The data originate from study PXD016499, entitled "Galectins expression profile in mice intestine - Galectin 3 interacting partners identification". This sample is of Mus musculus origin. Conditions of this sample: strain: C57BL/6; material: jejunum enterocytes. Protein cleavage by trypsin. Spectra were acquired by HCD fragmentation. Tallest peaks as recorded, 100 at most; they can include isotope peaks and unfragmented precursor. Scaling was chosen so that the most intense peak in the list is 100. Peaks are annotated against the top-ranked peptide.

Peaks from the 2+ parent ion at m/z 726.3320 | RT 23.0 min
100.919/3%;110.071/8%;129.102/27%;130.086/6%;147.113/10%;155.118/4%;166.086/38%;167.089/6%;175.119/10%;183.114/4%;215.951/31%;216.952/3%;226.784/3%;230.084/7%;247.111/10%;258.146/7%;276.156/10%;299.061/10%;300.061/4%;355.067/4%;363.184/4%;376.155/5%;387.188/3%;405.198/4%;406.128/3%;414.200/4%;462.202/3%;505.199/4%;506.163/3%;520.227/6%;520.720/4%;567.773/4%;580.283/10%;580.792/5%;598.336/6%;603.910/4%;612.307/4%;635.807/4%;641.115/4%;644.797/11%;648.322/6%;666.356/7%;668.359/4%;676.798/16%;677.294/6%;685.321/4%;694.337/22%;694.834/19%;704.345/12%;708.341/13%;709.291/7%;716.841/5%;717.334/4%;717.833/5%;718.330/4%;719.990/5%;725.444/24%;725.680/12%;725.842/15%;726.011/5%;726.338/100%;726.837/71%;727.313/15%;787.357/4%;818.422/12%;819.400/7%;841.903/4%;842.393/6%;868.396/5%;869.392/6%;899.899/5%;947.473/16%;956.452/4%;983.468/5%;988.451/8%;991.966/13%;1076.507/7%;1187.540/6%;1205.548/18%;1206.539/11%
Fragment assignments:
147.113  y1
276.156  y2
405.198  y3
520.227  y4
648.322  y5
818.422  y7
947.473  y8
1076.507  y9
1205.548  y10
676.798  y11^2
247.111  b2
376.155  b3
505.199  b4
129.102  y1-H2O
130.086  y1-NH3
258.146  y2-H2O
387.188  y3-H2O
1187.540  y10-H2O
644.797  y11-CH4SO^2
183.114  b2-CH4SO
983.468  b9-CH4SO
694.337  precursor-CH4SO^2
717.334  precursor-H2O^2
717.833  precursor-NH3^2
406.128  int. M[+15.9949]EE
677.294  y11^2+i
694.834  precursor-CH4SO^2+i
718.330  precursor-NH3^2+i
Rank 1: VM[+15.9949]EEEGLKDEEK
Probability correct: 99%
Alternatives: none
Molecular formula: C59H98N14O26S | Calculated mass: 1450.6497 Da | Cleavages seen: 10 of 11 | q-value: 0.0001 | Source protein: Serine/threonine-protein kinase 38 (Stk38, Q91VJ4)